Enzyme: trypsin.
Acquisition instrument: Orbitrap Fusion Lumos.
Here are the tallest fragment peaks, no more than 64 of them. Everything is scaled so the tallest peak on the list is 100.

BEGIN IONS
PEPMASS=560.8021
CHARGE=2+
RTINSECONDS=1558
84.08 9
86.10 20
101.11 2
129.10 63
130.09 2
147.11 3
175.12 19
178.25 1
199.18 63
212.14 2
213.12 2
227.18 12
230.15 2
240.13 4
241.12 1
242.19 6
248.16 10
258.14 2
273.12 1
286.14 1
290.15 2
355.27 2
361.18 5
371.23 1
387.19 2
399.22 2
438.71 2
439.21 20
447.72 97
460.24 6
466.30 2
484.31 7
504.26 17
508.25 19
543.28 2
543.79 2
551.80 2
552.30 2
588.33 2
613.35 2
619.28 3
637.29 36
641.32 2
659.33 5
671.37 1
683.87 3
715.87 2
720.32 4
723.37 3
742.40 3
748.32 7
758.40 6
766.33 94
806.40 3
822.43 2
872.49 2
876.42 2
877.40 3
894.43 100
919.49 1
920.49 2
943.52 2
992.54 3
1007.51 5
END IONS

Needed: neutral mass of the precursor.
1119.590 Da, from (m/z − 1.00728) × 2.

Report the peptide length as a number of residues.
9 residues long.

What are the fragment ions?
K-NH3 immonium: 84.08
L/I immonium: 86.10
K immonium: 101.11
y1: 175.12
a2: 199.18
b2: 227.18
internal-KE-CO: 230.15
internal-KE-H2O: 240.13
internal-IK: 242.19
internal-KE: 258.14
y2-NH3: 273.12
y2: 290.15
b3: 355.27
y3: 361.18
internal-IKE: 371.23
internal-KEE: 387.19
y7-H2O(2+): 438.71
y7-NH3(2+): 439.21
y7(2+): 447.72
b4-H2O: 466.30
b4: 484.31
y8(2+): 504.26
y4: 508.25
precursor-H2O(2+): 551.80
precursor-H2O(2+) 13C: 552.30
b5: 613.35
y5-H2O: 619.28
y5: 637.29
y6-H2O: 748.32
y6: 766.33
y7-H2O: 876.42
y7-NH3: 877.40
y7: 894.43
y8: 1007.51

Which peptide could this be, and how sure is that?
  LIKEEFADR (99%)
Probably co-isolated: KGDLTGSVLAM(ox)KPDTK (3+), giving y1 147.11, y2 248.16, y4 460.24, y5 588.33, b7 659.33, b8 758.40, y7 806.40, y8 919.49